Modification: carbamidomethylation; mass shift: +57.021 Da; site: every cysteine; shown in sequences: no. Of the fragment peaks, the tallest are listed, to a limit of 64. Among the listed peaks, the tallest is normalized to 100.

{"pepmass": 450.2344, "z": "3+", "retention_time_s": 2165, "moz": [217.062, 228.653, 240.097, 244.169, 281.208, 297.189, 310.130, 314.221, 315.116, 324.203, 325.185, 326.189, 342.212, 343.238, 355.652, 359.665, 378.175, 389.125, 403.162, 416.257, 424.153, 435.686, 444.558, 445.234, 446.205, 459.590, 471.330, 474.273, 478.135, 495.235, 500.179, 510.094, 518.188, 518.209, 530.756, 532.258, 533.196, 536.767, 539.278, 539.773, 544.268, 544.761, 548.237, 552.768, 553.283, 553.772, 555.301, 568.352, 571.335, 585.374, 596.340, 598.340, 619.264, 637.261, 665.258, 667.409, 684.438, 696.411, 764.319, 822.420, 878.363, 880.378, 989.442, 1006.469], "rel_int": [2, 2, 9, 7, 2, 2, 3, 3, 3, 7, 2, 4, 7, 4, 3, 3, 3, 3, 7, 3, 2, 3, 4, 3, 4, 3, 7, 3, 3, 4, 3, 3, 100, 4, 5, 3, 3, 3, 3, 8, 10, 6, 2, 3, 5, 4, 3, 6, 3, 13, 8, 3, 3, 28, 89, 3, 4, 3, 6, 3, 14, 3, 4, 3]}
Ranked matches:
  (pyro)-QQYDFVNKVPK: secure, 99%
Modified residues: cyclisation to pyroglutamate on the N-terminus; Elemental formula: C63H93N15O18; Calculated mass: 1347.6823 Da; Precursor mass error: -0.7 ppm; Intensity explained: 71%; Backbone bonds with an ion: 8 of 10; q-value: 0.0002; Measured neutral mass: 1347.681 Da
Fragment matches: 240.10 (b2); 244.17 (y2); 342.21 (internal-VNK); 343.24 (y3); 403.16 (b3); 416.26 (y7^2); 444.56 (precursor-17^3); 471.33 (y4); 500.18 (b4-18); 518.19 (b4); 544.27 (b9-18^2); 544.76 (b9-17^2); 555.30 (y9^2); 568.35 (y5-17); 585.37 (y5); 637.26 (a5); 665.26 (b5); 667.41 (y6-17); 684.44 (y6); 764.32 (b6); 878.36 (b7); 989.44 (b8-17); 1006.47 (b8)

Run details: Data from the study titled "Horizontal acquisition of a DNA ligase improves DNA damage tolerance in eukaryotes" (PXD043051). Species of origin: Adineta vaga. Sample conditions: material: whole animal soluble protein extract. The peptides come from proteins digested with trypsin. Spectrometer: timsTOF Pro.